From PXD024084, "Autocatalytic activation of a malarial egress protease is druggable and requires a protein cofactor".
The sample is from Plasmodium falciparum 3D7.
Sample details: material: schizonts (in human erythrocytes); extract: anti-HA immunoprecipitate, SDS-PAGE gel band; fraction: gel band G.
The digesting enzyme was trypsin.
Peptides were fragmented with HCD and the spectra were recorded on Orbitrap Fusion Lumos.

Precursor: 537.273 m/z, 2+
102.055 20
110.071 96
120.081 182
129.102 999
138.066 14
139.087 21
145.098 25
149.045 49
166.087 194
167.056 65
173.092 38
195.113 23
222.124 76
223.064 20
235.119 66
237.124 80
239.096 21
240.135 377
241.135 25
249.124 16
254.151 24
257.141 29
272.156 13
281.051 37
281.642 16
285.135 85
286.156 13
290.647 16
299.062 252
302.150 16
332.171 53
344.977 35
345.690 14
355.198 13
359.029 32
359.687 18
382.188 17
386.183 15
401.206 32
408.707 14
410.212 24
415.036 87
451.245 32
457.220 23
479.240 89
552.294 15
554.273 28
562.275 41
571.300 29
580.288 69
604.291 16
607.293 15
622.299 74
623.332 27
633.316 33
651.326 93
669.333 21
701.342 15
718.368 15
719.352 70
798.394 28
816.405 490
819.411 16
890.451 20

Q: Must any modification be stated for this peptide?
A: None to report.

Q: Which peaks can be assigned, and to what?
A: 166.087 y1 +F; 237.124 y2 +A; 622.299 y5 +HFT; 719.352 y6 +P; 816.405 y7 +P; 408.707 y7++; 355.198 b3 +EKP; 604.291 y5-H2O; 701.342 y6-H2O; 798.394 y7-H2O; 240.135 b2-H2O; 571.300 b5-H2O; 286.156 b5-H2O++; 718.368 b6-H2O; 359.687 b6-H2O++; 819.411 b7-H2O; 410.212 b7-H2O++; 890.451 b8-H2O; 102.055 a1; 332.171 int(PPH); 382.188 int(PHF); 386.183 int(HFT); 457.220 int(HFTA); 479.240 int(PPHF); 554.273 int(PHFTA); 580.288 int(PPHFT); 651.326 int(PPHFTA); 110.071 imm. H; 120.081 imm. F

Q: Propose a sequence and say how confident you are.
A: EKPPHFTAF
Certainty: 0.99

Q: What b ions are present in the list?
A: b3.

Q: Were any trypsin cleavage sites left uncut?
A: None were missed.

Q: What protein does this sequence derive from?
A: 60S ribosomal protein L3 (PF3D7_1027800, Q8IJC6), residues 38 to 46.

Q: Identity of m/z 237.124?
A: m/z 237.124 is labelled y2, which refers to the last 2 residues (AF), charge 1+.